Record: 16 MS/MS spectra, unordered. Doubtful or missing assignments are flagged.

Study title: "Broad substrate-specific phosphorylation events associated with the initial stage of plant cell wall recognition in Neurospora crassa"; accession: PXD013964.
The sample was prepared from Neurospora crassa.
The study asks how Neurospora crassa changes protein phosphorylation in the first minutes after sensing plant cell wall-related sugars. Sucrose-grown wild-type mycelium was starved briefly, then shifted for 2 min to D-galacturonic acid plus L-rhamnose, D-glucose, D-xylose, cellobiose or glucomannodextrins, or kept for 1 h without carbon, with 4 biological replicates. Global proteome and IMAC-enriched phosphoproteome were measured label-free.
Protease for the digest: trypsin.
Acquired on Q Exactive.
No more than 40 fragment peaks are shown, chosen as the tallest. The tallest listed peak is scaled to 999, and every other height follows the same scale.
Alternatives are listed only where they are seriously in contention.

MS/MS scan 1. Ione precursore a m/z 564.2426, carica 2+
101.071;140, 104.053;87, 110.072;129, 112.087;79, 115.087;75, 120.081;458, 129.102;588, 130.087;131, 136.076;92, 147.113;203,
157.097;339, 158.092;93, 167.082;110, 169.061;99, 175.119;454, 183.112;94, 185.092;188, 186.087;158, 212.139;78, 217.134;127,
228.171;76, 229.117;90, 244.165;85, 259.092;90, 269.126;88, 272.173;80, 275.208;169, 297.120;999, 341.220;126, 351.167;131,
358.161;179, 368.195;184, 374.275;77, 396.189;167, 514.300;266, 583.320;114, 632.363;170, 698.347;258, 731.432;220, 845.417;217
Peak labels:
175.119 y1 +R
514.300 y4 +PLE
185.092 b2 +SP
158.092 y1-NH3
583.320 y5-H3PO4
698.347 y6-H3PO4
845.417 y7-H3PO4
167.082 b2-H2O
157.097 a2
112.087 imm R-NH3
120.081 imm F
Peptide candidates: {"SPFDS[Phospho]PLER": 0.99}
PTMs: phosphorylation on S5 | Explained intensity: 34% | Backbone bonds with an ion: 3 of 8 | Protein match: Delta-12 fatty acid desaturase (ods, Q7S463) | Order not shown by the fragments: S1-P2, F3-S5, P6-E8

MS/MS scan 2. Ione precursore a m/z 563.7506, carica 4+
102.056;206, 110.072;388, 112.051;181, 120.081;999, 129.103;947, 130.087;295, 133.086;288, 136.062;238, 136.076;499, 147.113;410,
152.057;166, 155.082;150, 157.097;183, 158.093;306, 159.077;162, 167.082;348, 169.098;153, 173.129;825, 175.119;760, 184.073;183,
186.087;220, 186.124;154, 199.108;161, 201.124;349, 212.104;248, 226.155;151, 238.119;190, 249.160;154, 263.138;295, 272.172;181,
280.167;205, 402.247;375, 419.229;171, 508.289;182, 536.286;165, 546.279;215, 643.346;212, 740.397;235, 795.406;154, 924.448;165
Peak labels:
175.119 y1 +R
643.346 y5
740.397 y6 +P
419.229 y7 2+ +P
159.077 b2 +AS
158.093 y1-NH3
212.104 b3-H2O
102.056 imm E
110.072 imm H
Peptide candidates: {"ASAT[Phospho]PESGNTESTTPPPPHHR isolated at M+1": 0.30, "ASATPES[Phospho]GNTESTTPPPPHHR isolated at M+1": 0.15, "ASATPESGNTES[Phospho]TTPPPPHHR isolated at M+1": 0.10, "ASATPESGNTESTT[Phospho]PPPPHHR isolated at M+1": 0.10}
The doubt is over which residue is modified.

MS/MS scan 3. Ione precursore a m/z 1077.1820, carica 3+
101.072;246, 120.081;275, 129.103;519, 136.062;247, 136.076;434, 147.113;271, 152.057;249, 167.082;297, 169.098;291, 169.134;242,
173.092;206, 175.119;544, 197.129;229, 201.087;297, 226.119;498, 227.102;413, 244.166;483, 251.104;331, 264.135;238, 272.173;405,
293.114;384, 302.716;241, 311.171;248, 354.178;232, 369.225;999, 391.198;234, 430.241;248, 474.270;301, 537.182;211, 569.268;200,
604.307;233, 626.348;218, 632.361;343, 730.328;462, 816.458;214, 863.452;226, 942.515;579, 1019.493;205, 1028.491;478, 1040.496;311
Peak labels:
175.119 y1 +R
272.173 y2 +P
369.225 y3 +P
730.328 y6 +PPS[Phospho]
1040.496 y9 +PVN
632.361 y6-H3PO4
942.515 y9-H3PO4
311.171 int(PVN)
354.178 int(PQQ)
101.072 imm Q
Peptide candidates: {"SDPEPQQQS[Phospho]PPLPSPPVLAAAPVNPPS[Phospho]PPR isolated at M+2": 0.20, "S[Phospho]DPEPQQQSPPLPSPPVLAAAPVNPPS[Phospho]PPR isolated at M+2": 0.10, "SDPEPQQQSPPLPS[Phospho]PPVLAAAPVNPPS[Phospho]PPR isolated at M+2": 0.05}
The doubt is over which residue is modified.

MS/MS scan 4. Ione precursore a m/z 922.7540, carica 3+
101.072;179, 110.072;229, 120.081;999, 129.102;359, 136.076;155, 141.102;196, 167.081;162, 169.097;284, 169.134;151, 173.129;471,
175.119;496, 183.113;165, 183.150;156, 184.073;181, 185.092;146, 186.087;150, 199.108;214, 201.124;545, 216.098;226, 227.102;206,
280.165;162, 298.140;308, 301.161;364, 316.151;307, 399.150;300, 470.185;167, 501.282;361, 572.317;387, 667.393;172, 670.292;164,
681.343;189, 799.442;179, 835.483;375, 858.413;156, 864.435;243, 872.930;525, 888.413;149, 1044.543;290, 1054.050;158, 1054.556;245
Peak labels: no ion series assigned
Peptide candidates: no confident match

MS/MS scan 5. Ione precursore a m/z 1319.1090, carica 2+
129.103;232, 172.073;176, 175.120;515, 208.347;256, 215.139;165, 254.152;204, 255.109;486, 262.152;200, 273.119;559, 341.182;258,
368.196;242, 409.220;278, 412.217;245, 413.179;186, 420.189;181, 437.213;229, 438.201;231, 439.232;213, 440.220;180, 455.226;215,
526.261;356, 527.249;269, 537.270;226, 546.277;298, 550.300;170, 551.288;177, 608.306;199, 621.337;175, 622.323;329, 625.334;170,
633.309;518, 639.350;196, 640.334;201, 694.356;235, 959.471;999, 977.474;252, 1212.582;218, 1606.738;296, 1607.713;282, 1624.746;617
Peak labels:
175.120 y1 +R
262.152 y2 +S
409.220 y3 +F
546.277 y4 +H
633.309 y5 +S
959.471 y8 +PTQ
172.073 b2 +GN
273.119 b3 +T
1212.582 y11-H3PO4
1624.746 y15-H3PO4
255.109 b3-H2O
368.196 b4-H2O
439.232 b5-H2O
440.220 b5-NH3
526.261 b6-H2O
527.249 b6-NH3
639.350 b7-H2O
640.334 b7-NH3
215.139 int(TL)
413.179 int(PSNN)
Peptide candidates: {"GNTLASIASVPSNNPSS[Phospho]PTQSHFSR isolated at M+1": 0.80, "GNTLASIASVPSNNPS[Phospho]SPTQSHFSR isolated at M+1": 0.10}
The doubt is over which residue is modified.
Protein match: RNA binding protein Jsn1 (NCU06199, Q7SBC4)

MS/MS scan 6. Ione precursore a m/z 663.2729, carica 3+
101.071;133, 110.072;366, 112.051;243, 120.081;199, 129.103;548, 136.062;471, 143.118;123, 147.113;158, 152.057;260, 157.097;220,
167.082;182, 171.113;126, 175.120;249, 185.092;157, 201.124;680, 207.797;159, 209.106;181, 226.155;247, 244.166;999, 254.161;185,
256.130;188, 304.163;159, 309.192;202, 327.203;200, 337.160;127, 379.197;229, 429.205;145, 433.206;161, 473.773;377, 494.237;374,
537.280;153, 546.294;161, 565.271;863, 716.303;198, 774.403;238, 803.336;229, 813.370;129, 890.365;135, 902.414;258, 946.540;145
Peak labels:
147.113 y1 +K
244.166 y2 +P
716.303 y6
803.336 y7 +S
890.365 y8 +S
494.237 b4
565.271 b5 +A
129.103 y1-H2O
226.155 y2-H2O
327.203 y3-H3PO4
902.414 b9-H3PO4
201.124 a2
537.280 a5
157.097 int(PS-CO)
167.082 int(PS-H2O)
185.092 int(PS)
337.160 int(QHA)
101.071 imm Q
110.072 imm H
120.081 imm F
Peptide candidates: {"DIQHAPGS[Phospho]NPSSGFST[Phospho]PK isolated at M+1": 0.85, "DIQHAPGS[Phospho]NPSSGFS[Phospho]TPK isolated at M+1": 0.10}
The doubt is over which residue is modified.
PTMs: phosphorylation on S8 and phosphorylation on T16 | Explained intensity: 61% | Backbone bonds with an ion: 7 of 17 | Protein match: Aha1 domain-containing protein (NCU04087, Q7RWM2) | Order not shown by the fragments: D1-H4, P6-P10, G13-T16

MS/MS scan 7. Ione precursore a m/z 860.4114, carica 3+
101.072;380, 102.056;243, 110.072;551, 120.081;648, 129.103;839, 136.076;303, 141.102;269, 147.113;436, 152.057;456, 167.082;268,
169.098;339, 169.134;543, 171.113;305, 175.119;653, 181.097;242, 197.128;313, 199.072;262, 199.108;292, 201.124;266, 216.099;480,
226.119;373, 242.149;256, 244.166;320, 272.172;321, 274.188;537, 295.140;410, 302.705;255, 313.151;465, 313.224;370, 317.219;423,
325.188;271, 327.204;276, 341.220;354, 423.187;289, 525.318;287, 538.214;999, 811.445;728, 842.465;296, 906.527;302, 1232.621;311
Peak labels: no ion series assigned
Peptide candidates: no confident match

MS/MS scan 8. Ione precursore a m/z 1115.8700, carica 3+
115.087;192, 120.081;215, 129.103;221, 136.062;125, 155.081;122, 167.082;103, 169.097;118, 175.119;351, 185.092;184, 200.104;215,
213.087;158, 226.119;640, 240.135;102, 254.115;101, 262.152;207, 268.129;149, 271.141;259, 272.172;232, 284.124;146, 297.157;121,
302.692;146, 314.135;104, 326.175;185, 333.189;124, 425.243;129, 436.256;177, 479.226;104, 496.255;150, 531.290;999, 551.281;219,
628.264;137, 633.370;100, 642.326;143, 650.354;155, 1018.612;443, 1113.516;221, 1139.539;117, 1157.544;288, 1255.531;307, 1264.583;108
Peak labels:
175.119 y1 +R
262.152 y2 +S
333.189 y3 +A
531.290 y5 +PT
1255.531 y11
628.264 y11 2+
200.104 b2 +QA
271.141 b3 +A
496.255 b5 +PQ
1157.544 y11-H3PO4
254.115 b3-NH3
479.226 b5-NH3
226.119 int(AGP)
240.135 int(AAP)
284.124 int(APD)
297.157 int(APQ)
314.135 int(PDT)
326.175 int(PID)
425.243 int(PIDV)
436.256 int(PQPI)
551.281 int(PQPID)
650.354 int(PQPIDV)
Peptide candidates: {"QAAPQPIDVSITLAGPSTEAAAPDTETT[Phospho]PTASR isolated at M+1": 0.65, "QAAPQPIDVSITLAGPSTEAAAPDTET[Phospho]TPTASR isolated at M+1": 0.15, "QAAPQPIDVSITLAGPSTEAAAPDT[Phospho]ETTPTASR isolated at M+1": 0.05}
The doubt is over which residue is modified.
Protein match: MYND-type zinc finger protein samB (NCU01252, Q1K6K2)

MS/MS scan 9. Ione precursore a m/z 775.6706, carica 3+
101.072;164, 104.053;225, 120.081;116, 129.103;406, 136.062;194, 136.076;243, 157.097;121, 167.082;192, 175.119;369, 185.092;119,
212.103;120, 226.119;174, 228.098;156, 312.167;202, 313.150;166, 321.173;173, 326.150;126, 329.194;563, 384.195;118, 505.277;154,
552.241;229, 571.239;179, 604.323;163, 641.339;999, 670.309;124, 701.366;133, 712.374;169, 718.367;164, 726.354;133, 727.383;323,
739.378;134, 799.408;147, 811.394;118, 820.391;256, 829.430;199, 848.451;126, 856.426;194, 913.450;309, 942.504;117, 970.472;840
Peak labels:
175.119 y1 +R
329.194 y3 +PG
641.339 y6 +PNT
321.173 y6 2+
712.374 y7 +A
799.408 y8 +S
856.426 y9 +G
913.450 y10 +G
970.472 y11 +G
312.167 y3-NH3
228.098 b3-H2O
129.103 int(GV-CO)
157.097 int(GV)
212.103 int(PN)
313.150 int(PNT)
104.053 imm M
Peptide candidates: {"SSASS[Phospho]PAPPMGM[Oxidation]GVGGGSAPNTPGR isolated at M+2": 0.45, "S[Phospho]SASSPAPPMGM[Oxidation]GVGGGSAPNTPGR isolated at M+2": 0.10, "SSAS[Phospho]SPAPPMGM[Oxidation]GVGGGSAPNTPGR isolated at M+2": 0.10, "SS[Phospho]ASSPAPPMGM[Oxidation]GVGGGSAPNTPGR isolated at M+2": 0.10}
The doubt is over which residue is modified.

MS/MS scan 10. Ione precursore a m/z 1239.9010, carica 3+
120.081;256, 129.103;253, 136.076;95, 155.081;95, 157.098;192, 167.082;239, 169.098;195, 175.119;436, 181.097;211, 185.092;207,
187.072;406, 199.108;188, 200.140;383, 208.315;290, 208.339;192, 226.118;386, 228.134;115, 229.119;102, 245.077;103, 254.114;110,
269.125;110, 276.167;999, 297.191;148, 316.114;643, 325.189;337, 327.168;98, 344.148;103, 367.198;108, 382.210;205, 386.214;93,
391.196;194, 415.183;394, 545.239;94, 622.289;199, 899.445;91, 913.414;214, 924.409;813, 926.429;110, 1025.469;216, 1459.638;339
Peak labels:
175.119 y1 +R
276.167 y2 +T
391.196 y3 +D
924.409 y8
1025.469 y9 +T
1459.638 y13
913.414 y17 2+
228.134 b2 +NL
325.189 b3 +P
200.140 a2
297.191 a3
155.081 int(PG)
157.098 int(SP-CO)
167.082 int(SP-H2O)
169.098 int(AP)
181.097 int(PT-H2O)
185.092 int(SP)
187.072 int(GE)
199.108 int(PT)
269.125 int(PGN)
367.198 int(PPTA)
382.210 int(PGNL)
120.081 imm F
136.076 imm Y
Peptide candidates: {"NLPTMAGS[Phospho]PGNLISLAGESPPTAPSSYTPSSFDDTR isolated at M+2": 0.60, "NLPT[Phospho]MAGSPGNLISLAGESPPTAPSSYTPSSFDDTR isolated at M+2": 0.10, "NLPTMAGSPGNLISLAGES[Phospho]PPTAPSSYTPSSFDDTR isolated at M+2": 0.10, "NLPTMAGSPGNLIS[Phospho]LAGESPPTAPSSYTPSSFDDTR isolated at M+2": 0.05}
The doubt is over which residue is modified.
Protein match: Uncharacterized protein (NCU00068, U9W307)

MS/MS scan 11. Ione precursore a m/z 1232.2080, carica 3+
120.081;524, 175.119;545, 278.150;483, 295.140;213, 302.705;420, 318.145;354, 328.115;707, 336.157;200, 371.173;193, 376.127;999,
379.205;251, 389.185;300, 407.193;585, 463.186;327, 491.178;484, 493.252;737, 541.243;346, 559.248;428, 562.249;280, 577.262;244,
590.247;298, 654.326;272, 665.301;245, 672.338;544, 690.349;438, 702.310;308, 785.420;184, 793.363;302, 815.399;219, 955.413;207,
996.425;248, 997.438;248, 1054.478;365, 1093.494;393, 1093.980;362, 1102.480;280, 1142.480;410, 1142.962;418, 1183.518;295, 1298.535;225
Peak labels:
175.119 y1 +R
379.205 y3 +GF
493.252 y4 +N
665.301 y6 +GD
793.363 y8 +GA
997.438 y10 +GF
1054.478 y11 +G
1183.518 y12 +E
1298.535 y13 +D
1142.480 y22 2+
336.157 b3 +STF
407.193 b4 +A
996.425 y20-H3PO4 2+
1093.494 y22-H3PO4 2+
318.145 b3-H2O
389.185 b4-H2O
577.262 b6-H2O
690.349 b7-H2O
328.115 int(PDD)
376.127 int(PPT[Phospho])
491.178 int(PDDY)
590.247 int(PDDYV)
120.081 imm F
Peptide candidates: {"STFASTIIPDDYVPPT[Phospho]PNNGLDDEGGFGAGDNGFR isolated at M+1": 0.45, "STFASTIIPDDYVPPT[Phospho]PNN[Deamidated]GLDDEGGFGAGDNGFR": 0.35, "STFASTIIPDDYVPPT[Phospho]PN[Deamidated]NGLDDEGGFGAGDNGFR": 0.05}
Deamidation and a 13C precursor both add about 1 Da.
Protein match: Vacuolar protein sorting-associated protein 17 (NCU07020, Q7S9B5)

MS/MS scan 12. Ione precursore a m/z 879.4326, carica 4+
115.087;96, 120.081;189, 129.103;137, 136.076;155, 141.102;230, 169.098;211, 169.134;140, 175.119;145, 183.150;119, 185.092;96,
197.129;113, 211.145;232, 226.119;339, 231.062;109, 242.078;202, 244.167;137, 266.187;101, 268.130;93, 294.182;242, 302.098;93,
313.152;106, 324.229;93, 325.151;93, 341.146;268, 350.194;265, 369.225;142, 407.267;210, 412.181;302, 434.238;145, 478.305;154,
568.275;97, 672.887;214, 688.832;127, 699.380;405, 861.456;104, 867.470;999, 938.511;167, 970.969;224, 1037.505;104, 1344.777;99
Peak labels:
175.119 y1 +R
699.380 y6
350.194 y6 2+
867.470 y8 +PA
434.238 y8 2+
938.511 y9 +A
1344.777 y13
672.887 y13 2+
242.078 b3-H3PO4
341.146 b4-H3PO4
412.181 b5-H3PO4
141.102 int(AP-CO)
169.098 int(AP)
169.134 int(PV-CO)
185.092 int(PS)
197.129 int(PV)
226.119 int(PQ)
294.182 int(PPV)
313.152 int(QPS)
407.267 int(PPVL)
478.305 int(PPVLA)
568.275 int(PQPSSA)
120.081 imm F
Peptide candidates: {"DGS[Phospho]VAPSTITNFTETPQPSSAPPVLAPAPTQPTR isolated at M+2": 0.30, "DGSVAPSTITNFTET[Phospho]PQPSSAPPVLAPAPTQPTR isolated at M+2": 0.10, "DGSVAPS[Phospho]TITNFTETPQPSSAPPVLAPAPTQPTR isolated at M+2": 0.05}
The doubt is over which residue is modified.

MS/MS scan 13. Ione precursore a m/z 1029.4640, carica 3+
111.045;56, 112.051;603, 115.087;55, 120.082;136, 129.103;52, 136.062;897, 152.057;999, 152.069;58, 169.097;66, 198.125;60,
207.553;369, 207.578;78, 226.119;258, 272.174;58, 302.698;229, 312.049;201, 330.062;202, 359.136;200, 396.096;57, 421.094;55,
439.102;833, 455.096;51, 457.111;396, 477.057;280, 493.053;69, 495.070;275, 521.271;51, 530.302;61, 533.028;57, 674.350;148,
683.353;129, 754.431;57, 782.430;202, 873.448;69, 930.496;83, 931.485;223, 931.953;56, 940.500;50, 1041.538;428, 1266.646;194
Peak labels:
530.302 y6
674.350 y8 +GS
873.448 y10 +AQ
1041.538 y12 +PA
521.271 y12 2+
1266.646 y14 +PQ
683.353 b7
782.430 b8 +V
940.500 b10 +SA
129.103 y1-H2O
754.431 a8
Peptide candidates: {"RGQQAAAVSAS[Phospho]ASASGSAT[Phospho]PQPAAQGSGPTGAK isolated at M+1": 0.20, "RGQQAAAVSASAS[Phospho]ASGSAT[Phospho]PQPAAQGSGPTGAK isolated at M+1": 0.15, "RGQQAAAVSASASAS[Phospho]GSAT[Phospho]PQPAAQGSGPTGAK isolated at M+1": 0.10, "RGQQAAAVSASASASGS[Phospho]AT[Phospho]PQPAAQGSGPTGAK isolated at M+1": 0.10}
The doubt is over which residue is modified.

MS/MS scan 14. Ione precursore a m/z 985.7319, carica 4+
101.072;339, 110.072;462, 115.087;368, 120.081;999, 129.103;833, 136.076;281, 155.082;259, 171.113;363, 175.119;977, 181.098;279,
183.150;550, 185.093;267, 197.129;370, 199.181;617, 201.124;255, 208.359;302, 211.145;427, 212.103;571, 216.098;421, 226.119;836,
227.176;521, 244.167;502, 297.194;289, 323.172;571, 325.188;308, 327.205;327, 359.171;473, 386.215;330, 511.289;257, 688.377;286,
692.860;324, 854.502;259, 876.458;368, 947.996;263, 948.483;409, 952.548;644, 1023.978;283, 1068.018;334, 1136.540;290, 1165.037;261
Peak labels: no ion series assigned
Peptide candidates: no reliable match

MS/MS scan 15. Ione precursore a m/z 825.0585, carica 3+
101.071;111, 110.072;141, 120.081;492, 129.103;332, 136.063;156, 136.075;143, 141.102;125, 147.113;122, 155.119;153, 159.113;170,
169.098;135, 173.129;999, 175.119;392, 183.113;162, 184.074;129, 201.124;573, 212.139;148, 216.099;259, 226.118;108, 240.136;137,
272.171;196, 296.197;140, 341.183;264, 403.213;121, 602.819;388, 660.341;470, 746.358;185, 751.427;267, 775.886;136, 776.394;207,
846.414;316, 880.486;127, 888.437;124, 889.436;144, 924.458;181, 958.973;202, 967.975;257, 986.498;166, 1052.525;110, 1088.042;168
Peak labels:
175.119 y1 +R
272.171 y2 +P
776.394 y7
602.819 y11 2+
746.358 y14 2+ +GDD
846.414 y16 2+ +SI
924.458 y18 2+ +GV
967.975 y19 2+ +S
201.124 b2 +SI
986.498 y9-H2O
958.973 y19-H2O 2+
183.113 b2-H2O
341.183 b4-H3PO4
173.129 a2
Peptide candidates: {"SIAS[Phospho]VSGVSIGDDSLVESSSSRPR isolated at M+1": 0.70, "SIASVS[Phospho]GVSIGDDSLVESSSSRPR isolated at M+1": 0.10, "S[Phospho]IASVSGVSIGDDSLVESSSSRPR isolated at M+1": 0.10}
The doubt is over which residue is modified.
Protein match: ABC transporter (NCU02544, Q7SHS0)

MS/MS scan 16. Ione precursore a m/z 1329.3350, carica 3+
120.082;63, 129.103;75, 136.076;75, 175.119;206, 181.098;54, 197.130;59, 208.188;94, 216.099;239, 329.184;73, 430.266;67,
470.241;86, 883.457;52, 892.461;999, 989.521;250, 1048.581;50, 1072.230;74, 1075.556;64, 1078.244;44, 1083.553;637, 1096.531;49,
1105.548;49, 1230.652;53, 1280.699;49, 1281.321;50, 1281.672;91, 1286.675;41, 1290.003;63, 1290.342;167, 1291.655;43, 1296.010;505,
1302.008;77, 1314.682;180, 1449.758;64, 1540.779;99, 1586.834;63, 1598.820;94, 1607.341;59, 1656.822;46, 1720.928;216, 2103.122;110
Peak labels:
175.119 y1 +R
892.461 y7
989.521 y8 +P
1314.682 y11 +PVE
1540.779 y13 +PE
1083.553 y19 2+
216.099 b2 +TN
329.184 b3 +L
883.457 y15-H2O 2+
1607.341 y29-H3PO4 2+
1720.928 b17-H3PO4
2103.122 b21-H3PO4
1286.675 b25-H3PO4 2+
1296.010 prec-H3PO4 3+
197.130 int(VP)
120.082 imm F
Peptide candidates: {"TNLSASVPTLASERPLT[Phospho]PGLDSRPEPVEPQFVNTQR isolated at M+2": 0.70, "TNLSASVPTLAS[Phospho]ERPLTPGLDSRPEPVEPQFVNTQR isolated at M+2": 0.05, "TNLSASVPTLASERPLTPGLDS[Phospho]RPEPVEPQFVNTQR isolated at M+2": 0.05, "TNLSASVPT[Phospho]LASERPLTPGLDSRPEPVEPQFVNTQR isolated at M+2": 0.05}
The doubt is over which residue is modified.
Protein match: Protein stu-1 (stu-1, Q7S9L2)